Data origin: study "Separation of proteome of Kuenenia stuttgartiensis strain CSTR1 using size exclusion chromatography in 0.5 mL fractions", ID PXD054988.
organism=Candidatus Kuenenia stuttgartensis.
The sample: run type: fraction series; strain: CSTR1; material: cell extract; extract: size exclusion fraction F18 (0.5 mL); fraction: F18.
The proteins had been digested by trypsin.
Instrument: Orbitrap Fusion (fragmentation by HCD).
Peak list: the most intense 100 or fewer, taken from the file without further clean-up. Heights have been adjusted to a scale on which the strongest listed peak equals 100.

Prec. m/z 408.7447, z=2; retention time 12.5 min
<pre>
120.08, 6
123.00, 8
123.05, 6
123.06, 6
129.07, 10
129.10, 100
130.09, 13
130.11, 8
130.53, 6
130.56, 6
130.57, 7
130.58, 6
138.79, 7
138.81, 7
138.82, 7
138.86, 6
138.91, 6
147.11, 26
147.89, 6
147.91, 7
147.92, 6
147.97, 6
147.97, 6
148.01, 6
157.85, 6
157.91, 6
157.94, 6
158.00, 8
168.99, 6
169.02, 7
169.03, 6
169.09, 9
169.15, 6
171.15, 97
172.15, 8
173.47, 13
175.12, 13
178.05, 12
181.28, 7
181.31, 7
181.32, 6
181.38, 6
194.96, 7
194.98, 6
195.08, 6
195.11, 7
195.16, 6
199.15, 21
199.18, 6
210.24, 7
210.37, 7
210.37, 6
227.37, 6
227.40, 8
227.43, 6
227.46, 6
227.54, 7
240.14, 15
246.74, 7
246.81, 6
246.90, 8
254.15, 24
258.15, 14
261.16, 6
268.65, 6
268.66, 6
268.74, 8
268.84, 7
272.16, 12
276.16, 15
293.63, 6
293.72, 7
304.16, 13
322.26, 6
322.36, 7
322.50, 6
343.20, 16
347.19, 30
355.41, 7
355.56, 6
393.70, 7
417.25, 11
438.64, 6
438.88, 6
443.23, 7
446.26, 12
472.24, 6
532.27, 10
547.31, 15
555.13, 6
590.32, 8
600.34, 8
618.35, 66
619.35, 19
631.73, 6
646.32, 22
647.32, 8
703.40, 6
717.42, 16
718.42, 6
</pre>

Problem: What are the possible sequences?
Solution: VVATVAEK
Chance of being right: 99%

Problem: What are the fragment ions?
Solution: y1-H2O at 129.10 | y1-NH3 at 130.09 | y1-H2O 13C at 130.11 | y1 at 147.11 | a2 at 171.15 | a2 13C at 172.15 | b2 at 199.15 | int(VAT-H2O) at 254.15 | y2-H2O at 258.15 | int(VAT) at 272.16 | y2 at 276.16 | int(ATVA) at 343.20 | y3 at 347.19 | y4 at 446.26 | y5 at 547.31 | y6-H2O at 600.34 | y6 at 618.35 | y6 13C at 619.35 | y7 at 717.42 | y7 13C at 718.42

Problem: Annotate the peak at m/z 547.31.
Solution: m/z 547.31: y5, the last 5 residues (TVAEK), charge 1+.